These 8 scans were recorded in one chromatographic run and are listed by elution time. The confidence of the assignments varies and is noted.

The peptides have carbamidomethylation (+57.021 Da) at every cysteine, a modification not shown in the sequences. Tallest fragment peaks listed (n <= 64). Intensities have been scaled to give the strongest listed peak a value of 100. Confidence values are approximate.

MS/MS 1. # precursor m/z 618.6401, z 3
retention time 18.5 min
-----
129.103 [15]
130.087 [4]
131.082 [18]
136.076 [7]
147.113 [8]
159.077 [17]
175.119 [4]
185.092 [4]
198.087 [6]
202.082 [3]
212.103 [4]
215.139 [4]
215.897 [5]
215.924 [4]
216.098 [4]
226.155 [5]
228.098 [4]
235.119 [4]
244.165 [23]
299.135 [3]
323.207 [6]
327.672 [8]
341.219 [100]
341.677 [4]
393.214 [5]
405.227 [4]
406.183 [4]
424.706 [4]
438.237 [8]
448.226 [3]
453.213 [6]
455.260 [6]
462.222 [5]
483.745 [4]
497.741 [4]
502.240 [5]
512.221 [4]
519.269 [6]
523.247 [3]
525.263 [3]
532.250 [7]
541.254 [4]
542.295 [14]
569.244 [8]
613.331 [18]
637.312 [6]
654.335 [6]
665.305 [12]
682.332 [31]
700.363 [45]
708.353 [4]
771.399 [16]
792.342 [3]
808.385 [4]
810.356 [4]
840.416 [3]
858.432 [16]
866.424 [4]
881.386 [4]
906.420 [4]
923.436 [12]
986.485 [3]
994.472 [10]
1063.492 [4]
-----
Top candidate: IGPHNYPSGASASASNPPK as its M+2 isotope
Match probability: 99%
Marked peaks: 129.103 (y1-H2O); 130.087 (y1-NH3); 131.082 (int. AS-CO); 136.076 (imm(Y)); 147.113 (y1); 159.077 (int. AS); 185.092 (int. PS); 198.087 (int. SGA-H2O); 202.082 (int. SN); 212.103 (int. NP); 216.098 (int. SGA); 226.155 (y2-H2O); 235.119 (int. PH); 244.165 (y2); 299.135 (int. SNP); 323.207 (y3-H2O); 341.219 (y3); 341.677 (y7-H2O²⁺); 405.227 (b4); 406.183 (int. GPHN); 424.706 (b8-H2O²⁺); 438.237 (y4-NH3); 453.213 (b9-H2O²⁺); 455.260 (y4); 462.222 (b9²⁺); 497.741 (b10²⁺); 502.240 (b5-NH3); 519.269 (b5); 525.263 (y5-NH3); 532.250 (b11-H2O²⁺); 541.254 (b11²⁺); 542.295 (y5); 613.331 (y6); 654.335 (a6); 665.305 (b6-NH3); 682.332 (b6); 700.363 (y7); 771.399 (y8); 840.416 (y9-H2O); 858.432 (y9); 866.424 (b8); 923.436 (b9); 986.485 (y11); 994.472 (b10); 1063.492 (b11-H2O)

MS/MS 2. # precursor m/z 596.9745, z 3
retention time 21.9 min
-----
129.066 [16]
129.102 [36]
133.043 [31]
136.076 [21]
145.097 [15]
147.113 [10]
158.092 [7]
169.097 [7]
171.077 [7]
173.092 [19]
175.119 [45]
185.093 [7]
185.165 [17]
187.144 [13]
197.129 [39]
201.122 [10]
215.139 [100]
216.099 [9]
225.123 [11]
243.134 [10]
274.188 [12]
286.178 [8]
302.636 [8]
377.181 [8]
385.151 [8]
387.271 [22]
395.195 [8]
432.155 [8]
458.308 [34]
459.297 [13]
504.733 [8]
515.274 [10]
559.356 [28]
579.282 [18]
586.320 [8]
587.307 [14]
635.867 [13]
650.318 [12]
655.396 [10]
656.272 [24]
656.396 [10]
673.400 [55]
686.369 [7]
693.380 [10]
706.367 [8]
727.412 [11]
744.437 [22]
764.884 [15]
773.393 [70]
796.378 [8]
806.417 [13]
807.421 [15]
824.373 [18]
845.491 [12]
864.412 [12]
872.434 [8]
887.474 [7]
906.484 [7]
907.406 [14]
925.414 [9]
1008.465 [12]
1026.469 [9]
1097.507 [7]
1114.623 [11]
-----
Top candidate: EICDRPATTANTALVR as its M+1 isotope
Match probability: 99%
Marked peaks: 133.043 (imm(C(cam))); 145.097 (int. AT-CO); 158.092 (y1-NH3); 169.097 (int. PA); 173.092 (int. AT); 175.119 (y1); 215.139 (a2); 216.099 (int. NT); 225.123 (b2-H2O); 243.134 (b2); 274.188 (y2); 286.178 (int. TAL); 385.151 (b3-H2O); 387.271 (y3); 458.308 (y4); 559.356 (y5); 635.867 (y12²⁺); 655.396 (y6-H2O); 656.396 (y6-H2O iso1); 673.400 (y6); 693.380 (y13²⁺); 727.412 (y7-NH3); 744.437 (y7); 764.884 (y14-NH3²⁺); 773.393 (y14²⁺); 824.373 (b7-H2O); 845.491 (y8); 925.414 (b8-H2O); 1026.469 (b9-H2O); 1097.507 (b10-H2O); 1114.623 (y11)

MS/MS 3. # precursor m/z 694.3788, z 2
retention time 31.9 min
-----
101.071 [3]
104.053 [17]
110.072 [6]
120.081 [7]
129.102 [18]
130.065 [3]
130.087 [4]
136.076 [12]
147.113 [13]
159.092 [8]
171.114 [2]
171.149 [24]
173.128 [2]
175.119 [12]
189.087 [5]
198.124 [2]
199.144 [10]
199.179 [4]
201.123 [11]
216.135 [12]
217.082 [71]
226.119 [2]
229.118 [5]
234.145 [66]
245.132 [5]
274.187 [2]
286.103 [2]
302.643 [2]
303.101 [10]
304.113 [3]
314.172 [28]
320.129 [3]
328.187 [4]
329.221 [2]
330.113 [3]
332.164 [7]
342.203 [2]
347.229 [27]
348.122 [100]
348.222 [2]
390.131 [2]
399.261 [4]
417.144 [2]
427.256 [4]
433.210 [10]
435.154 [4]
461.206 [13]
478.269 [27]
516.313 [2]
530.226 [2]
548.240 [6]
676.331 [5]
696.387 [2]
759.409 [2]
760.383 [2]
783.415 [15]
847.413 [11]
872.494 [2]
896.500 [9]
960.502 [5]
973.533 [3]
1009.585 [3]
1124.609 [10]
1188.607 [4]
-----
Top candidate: VVDLISYM(+15.99)FKR as its M+1 isotope
Match probability: 70%
Marked peaks: 104.053 (imm(M)); 120.081 (imm(F)); 136.076 (imm(Y)); 171.149 (a2); 175.119 (y1); 199.144 (b2); 314.172 (b3); 328.187 (int. VDL); 342.203 (int. DLI); 399.261 (a4); 427.256 (b4); 696.387 (y5-CH4SO); 760.383 (y5); 783.415 (y6-CH4SO); 847.413 (y6); 896.500 (y7-CH4SO); 960.502 (y7); 1009.585 (y8-CH4SO); 1124.609 (y9-CH4SO); 1188.607 (y9)

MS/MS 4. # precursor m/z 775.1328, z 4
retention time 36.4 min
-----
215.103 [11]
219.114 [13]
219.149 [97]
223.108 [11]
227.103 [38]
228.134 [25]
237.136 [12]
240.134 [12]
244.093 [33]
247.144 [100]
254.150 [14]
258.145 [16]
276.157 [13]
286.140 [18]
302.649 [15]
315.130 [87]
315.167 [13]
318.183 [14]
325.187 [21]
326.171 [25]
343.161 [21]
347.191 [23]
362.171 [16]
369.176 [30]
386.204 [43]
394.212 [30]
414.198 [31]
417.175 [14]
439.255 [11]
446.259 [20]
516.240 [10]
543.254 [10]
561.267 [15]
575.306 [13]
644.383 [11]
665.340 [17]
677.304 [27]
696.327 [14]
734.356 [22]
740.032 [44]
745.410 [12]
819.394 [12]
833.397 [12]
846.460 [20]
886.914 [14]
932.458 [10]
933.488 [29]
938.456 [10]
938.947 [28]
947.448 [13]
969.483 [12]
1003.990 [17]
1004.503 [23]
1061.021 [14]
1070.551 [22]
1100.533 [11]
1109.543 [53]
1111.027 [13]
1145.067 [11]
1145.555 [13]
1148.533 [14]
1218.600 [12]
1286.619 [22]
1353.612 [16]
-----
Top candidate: AGADVFVFAPNIQQDHVTDHSTGLEVAEK as its M+2 isotope
Match probability: 99%
Marked peaks: 244.093 (int. GAD); 258.145 (y2-H2O); 276.157 (y2); 286.140 (int. ADV); 315.130 (b4); 318.183 (int. VFA); 325.187 (int. PNI); 343.161 (int. GADV); 347.191 (y3); 362.171 (int. DVF); 386.204 (a5); 394.212 (int. FVF); 414.198 (b5); 446.259 (y4); 543.254 (b6-H2O); 561.267 (b6); 575.306 (y5); 696.327 (int. PNIQQD); 740.032 (y20³⁺); 745.410 (y7); 819.394 (y15²⁺); 846.460 (y8); 933.488 (y9); 938.456 (y17-H2O²⁺); 938.947 (y17-NH3²⁺); 947.448 (y17²⁺); 1003.990 (y18²⁺); 1061.021 (y19²⁺); 1070.551 (y10); 1100.533 (y20-H2O²⁺); 1109.543 (y20²⁺); 1145.067 (y21²⁺); 1218.600 (y22²⁺); 1286.619 (y12)

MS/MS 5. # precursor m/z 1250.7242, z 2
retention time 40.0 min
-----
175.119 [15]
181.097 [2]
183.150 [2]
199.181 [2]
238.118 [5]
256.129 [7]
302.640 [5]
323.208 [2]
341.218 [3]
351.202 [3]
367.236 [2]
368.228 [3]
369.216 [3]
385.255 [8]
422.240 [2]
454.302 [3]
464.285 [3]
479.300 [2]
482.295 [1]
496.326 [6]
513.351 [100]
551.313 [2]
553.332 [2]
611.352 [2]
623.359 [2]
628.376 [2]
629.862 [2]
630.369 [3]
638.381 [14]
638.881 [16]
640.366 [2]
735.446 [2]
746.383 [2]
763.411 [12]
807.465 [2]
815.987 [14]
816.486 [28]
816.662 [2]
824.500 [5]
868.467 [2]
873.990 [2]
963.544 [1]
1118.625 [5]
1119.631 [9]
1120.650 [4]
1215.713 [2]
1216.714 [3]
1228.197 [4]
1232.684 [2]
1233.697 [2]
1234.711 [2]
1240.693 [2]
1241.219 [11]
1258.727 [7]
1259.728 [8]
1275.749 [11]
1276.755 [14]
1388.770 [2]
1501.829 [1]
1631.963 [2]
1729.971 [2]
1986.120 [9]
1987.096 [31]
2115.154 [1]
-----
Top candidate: GPTLLASIDLIEPPTRPVDKPLR as its M+2 isotope
Match probability: 99%
Marked peaks: 175.119 (y1); 238.118 (b3-H2O); 256.129 (b3); 341.218 (a4); 351.202 (b4-H2O); 368.228 (y3-NH3); 369.216 (b4); 385.255 (y3); 454.302 (a5); 464.285 (b5-H2O); 482.295 (b5); 496.326 (y4-NH3); 513.351 (y4); 553.332 (b6); 611.352 (y5-NH3); 628.376 (y5); 629.862 (y11-NH3²⁺); 630.369 (y11-NH3²⁺ iso1); 638.381 (y11²⁺); 638.881 (y11²⁺ iso1); 640.366 (b7); 735.446 (b8-H2O); 807.465 (y7-NH3); 815.987 (y14²⁺); 816.486 (y14²⁺ iso1); 824.500 (y7); 868.467 (b9); 963.544 (b10-H2O); 1241.219 (precursor-NH3²⁺); 1258.727 (y11-NH3); 1259.728 (y11-NH3 iso1); 1275.749 (y11); 1276.755 (y11 iso1)

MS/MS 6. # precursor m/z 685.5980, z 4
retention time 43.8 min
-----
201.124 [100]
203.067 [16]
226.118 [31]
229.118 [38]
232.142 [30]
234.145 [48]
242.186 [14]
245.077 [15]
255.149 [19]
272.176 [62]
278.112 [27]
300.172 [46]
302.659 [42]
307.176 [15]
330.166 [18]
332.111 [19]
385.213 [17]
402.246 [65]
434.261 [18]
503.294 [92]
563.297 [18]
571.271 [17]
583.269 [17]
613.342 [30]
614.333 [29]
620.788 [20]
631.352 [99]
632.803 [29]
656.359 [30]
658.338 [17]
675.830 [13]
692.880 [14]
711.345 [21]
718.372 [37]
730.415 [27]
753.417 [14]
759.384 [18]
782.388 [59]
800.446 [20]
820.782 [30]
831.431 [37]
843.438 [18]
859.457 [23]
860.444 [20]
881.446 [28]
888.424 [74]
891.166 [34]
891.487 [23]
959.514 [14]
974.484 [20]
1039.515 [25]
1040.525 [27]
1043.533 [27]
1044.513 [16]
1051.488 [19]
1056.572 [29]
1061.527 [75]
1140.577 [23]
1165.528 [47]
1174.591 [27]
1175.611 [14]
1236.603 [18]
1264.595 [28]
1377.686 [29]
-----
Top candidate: VRELCTEYNVLWISDEVQTGLGR as its M+2 isotope
Match probability: 99%
Marked peaks: 201.124 (int. IS); 203.067 (int. SD); 229.118 (int. EV); 232.142 (y2); 245.077 (int. DE); 272.176 (int. LW-CO); 278.112 (int. YN); 300.172 (int. LW); 307.176 (y6-H2O²⁺); 332.111 (int. SDE); 385.213 (b3); 402.246 (y4); 503.294 (y5); 583.269 (b9²⁺); 613.342 (y6-H2O); 614.333 (y6-NH3); 631.352 (y6); 632.803 (b10²⁺); 658.338 (b5); 730.415 (y7); 759.384 (b6); 782.388 (b12²⁺); 859.457 (y8); 888.424 (b7); 974.484 (y9); 1040.525 (y18²⁺); 1044.513 (y10-NH3); 1051.488 (b8); 1061.527 (y10); 1165.528 (b9); 1174.591 (y11); 1236.603 (a10); 1264.595 (b10); 1377.686 (b11)

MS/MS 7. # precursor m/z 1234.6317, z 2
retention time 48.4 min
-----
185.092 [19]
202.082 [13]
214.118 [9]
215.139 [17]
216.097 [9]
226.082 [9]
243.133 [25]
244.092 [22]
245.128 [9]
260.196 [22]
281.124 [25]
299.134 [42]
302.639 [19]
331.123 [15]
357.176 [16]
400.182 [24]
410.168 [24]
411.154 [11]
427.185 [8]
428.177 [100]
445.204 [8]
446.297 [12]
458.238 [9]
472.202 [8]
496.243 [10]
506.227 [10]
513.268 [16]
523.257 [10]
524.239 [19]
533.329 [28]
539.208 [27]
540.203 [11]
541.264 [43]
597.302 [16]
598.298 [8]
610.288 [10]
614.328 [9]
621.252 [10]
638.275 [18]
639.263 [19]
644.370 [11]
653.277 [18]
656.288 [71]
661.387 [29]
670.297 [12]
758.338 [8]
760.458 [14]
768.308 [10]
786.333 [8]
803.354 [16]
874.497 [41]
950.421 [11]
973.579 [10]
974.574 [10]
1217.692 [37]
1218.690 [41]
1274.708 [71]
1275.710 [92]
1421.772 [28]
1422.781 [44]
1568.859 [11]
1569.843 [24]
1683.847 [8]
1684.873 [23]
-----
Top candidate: IEPSNELDFFGPFVNVQSSVIK as its M+2 isotope
Match probability: 99%
Marked peaks: 215.139 (a2); 243.133 (b2); 260.196 (y2); 281.124 (int. PSN-H2O); 299.134 (int. PSN); 331.123 (int. SNE); 357.176 (int. NEL); 410.168 (int. DFF); 428.177 (int. EPSN); 446.297 (y4); 458.238 (int. PFVN); 472.202 (int. NELD); 513.268 (a5); 523.257 (b5-H2O); 524.239 (b5-NH3); 533.329 (y5); 541.264 (b5); 644.370 (y6-NH3); 653.277 (b6-NH3); 656.288 (int. PSNELD); 661.387 (y6); 670.297 (b6); 760.458 (y7); 874.497 (y8); 973.579 (y9); 974.574 (y9 iso1); 1217.692 (y11); 1218.690 (y11 iso1); 1274.708 (y12); 1275.710 (y12 iso1); 1421.772 (y13); 1422.781 (y13 iso1); 1568.859 (y14); 1683.847 (y15)

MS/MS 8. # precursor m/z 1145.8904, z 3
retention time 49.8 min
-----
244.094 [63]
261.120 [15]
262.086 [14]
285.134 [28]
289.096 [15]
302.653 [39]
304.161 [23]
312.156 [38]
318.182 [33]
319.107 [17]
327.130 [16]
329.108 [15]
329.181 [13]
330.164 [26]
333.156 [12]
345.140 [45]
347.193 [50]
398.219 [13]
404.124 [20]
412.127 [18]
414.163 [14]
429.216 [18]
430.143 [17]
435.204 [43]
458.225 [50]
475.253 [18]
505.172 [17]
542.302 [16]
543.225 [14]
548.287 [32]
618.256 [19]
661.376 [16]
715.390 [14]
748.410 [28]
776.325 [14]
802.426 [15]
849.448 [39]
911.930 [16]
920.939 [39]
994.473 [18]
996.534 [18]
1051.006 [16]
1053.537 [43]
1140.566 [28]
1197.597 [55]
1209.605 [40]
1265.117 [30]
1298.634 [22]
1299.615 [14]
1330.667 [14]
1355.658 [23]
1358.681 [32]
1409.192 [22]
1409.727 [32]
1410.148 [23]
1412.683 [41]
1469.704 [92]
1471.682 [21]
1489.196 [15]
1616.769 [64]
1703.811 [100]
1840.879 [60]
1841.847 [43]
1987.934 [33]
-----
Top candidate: LTDQCTGLQGFLLFHSFGGGTGSGFTSLLMER as its M+1 isotope
Match probability: 99%
Marked peaks: 244.094 (int. DQ); 262.086 (int. CT); 285.134 (int. FH); 289.096 (int. QC); 304.161 (y2); 312.156 (b3-H2O); 318.182 (int. GFL); 319.107 (int. CTG); 327.130 (int. TDQ-H2O); 330.164 (b3); 333.156 (int. QGF); 345.140 (int. TDQ); 398.219 (int. LFH); 404.124 (int. DQC); 435.204 (y3); 458.225 (b4); 505.172 (int. TDQC); 548.287 (y4); 618.256 (b5); 661.376 (y5); 748.410 (y6); 776.325 (b7); 849.448 (y7); 911.930 (y18-H2O²⁺); 920.939 (y18²⁺); 994.473 (y19²⁺); 996.534 (y8); 1051.006 (y20²⁺); 1053.537 (y9); 1140.566 (y10); 1197.597 (y11); 1209.605 (y23²⁺); 1265.117 (y24-NH3²⁺); 1298.634 (y12); 1355.658 (y13); 1358.681 (y26²⁺); 1409.192 (y27²⁺); 1412.683 (y14); 1469.704 (y15); 1489.196 (y28²⁺); 1616.769 (y16); 1703.811 (y17); 1840.879 (y18); 1987.934 (y19)

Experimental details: The sample material stems from Echinococcus multilocularis. Recorded for this sample: material: metacestode vesicle tissue; method: nanoLC C18, Q Exactive, data-dependent label-free. Digestion enzyme: trypsin. The fragments were produced by HCD.